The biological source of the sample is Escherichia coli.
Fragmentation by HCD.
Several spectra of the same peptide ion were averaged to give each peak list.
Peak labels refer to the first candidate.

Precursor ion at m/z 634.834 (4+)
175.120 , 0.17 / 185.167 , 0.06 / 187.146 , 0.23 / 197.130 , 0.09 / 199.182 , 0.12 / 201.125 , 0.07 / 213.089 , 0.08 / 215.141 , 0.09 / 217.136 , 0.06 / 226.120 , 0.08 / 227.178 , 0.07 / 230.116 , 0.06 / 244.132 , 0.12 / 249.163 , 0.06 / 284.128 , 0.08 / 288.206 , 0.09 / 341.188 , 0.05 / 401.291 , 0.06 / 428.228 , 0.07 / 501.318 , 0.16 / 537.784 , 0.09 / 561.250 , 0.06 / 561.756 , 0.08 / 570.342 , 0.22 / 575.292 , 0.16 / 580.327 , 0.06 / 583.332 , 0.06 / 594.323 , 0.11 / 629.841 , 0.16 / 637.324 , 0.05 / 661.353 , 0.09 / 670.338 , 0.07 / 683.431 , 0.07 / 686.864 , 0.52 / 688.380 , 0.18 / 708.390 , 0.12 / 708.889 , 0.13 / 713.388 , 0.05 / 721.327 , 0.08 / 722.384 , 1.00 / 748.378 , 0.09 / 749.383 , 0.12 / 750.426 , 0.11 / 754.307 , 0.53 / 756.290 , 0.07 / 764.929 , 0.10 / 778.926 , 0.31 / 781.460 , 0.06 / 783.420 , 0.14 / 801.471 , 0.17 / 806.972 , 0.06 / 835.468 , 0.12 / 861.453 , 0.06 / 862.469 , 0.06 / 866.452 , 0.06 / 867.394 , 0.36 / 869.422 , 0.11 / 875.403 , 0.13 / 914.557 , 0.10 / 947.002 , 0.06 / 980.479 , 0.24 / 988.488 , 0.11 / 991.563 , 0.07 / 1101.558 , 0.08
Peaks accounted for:
187.15,a(2)
197.13,b(2)-H2O
215.14,b(2)
244.13,y(2)-NH3
862.47,y(7)-H2O
Candidate: TLSETIVQLIEDAENKEKYANK (55%)